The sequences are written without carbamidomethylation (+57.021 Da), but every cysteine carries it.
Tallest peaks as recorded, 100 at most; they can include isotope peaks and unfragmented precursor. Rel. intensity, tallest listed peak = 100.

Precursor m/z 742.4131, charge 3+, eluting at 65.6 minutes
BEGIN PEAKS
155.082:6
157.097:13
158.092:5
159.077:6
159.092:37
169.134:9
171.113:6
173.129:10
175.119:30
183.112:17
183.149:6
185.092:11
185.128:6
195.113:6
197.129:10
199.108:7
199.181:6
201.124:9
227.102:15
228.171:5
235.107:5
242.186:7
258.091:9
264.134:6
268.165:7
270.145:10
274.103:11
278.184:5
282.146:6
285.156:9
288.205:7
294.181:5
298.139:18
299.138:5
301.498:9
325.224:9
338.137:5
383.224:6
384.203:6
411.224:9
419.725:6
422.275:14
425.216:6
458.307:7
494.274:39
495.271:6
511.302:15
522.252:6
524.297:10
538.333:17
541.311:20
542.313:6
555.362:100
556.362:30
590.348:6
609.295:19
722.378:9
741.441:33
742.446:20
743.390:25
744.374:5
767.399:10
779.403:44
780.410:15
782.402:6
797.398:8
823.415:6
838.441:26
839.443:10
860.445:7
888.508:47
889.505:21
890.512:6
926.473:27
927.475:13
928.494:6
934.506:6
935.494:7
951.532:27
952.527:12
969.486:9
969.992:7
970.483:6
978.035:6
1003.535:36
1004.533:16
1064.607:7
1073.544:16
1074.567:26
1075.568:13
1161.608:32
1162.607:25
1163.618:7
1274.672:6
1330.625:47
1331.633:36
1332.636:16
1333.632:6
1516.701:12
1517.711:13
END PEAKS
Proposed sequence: KNAVQPEALLSADFWPGLIR (firm)
Modifications: none
Molecular formula: C103H161N27O28
Calculated monoisotopic mass: 2224.2004 Da
Precursor mass error: +7.6 ppm
Bond coverage: 12 of 19
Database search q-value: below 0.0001
Neutral mass: 2224.217 Da
Stretches of unproven order: K1-Q5, P6-E7, F14-W15, G17-L18
Matched peaks: 155.08 (internal PG); 158.09 (y1-NH3); 159.08 (internal SA); 159.09 (immonium W); 171.11 (internal AV); 173.13 (internal LS-CO); 175.12 (y1); 183.11 (internal LS-H2O); 185.13 (internal AL); 199.11 (internal PE-CO); 201.12 (internal LS); 227.10 (internal PE); 268.17 (internal PGL); 274.10 (internal SAD); 278.18 (y5++); 285.16 (internal NAV); 288.21 (y2); 298.14 (internal PEA); 384.20 (b7++); 411.22 (internal PEAL); 419.73 (b8++); 458.31 (y4); 524.30 (b10-NH3++); 538.33 (y5-NH3); 541.31 (b5); 542.31 (b5 M+1); 555.36 (y5); 556.36 (y5 M+1); 767.40 (b7); 838.44 (b8); 839.44 (b8 M+1); 888.51 (y7); 889.51 (y7 M+1); 890.51 (y7 M+2); 934.51 (b9-NH3); 951.53 (b9); 952.53 (b9 M+1); 1003.54 (y8); 1004.53 (y8 M+1); 1064.61 (b10); 1074.57 (y9); 1075.57 (y9 M+1); 1161.61 (y10); 1162.61 (y10 M+1); 1163.62 (y10 M+2); 1274.67 (y11)

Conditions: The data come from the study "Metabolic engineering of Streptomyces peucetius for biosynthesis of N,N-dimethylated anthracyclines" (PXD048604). Organism(s): Streptomyces peucetius subsp. caesius. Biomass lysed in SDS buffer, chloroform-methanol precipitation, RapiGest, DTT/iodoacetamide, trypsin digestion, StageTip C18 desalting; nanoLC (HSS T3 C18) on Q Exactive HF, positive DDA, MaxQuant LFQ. Protease: trypsin. Note that the data were acquired on Q Exactive HF with HCD fragmentation.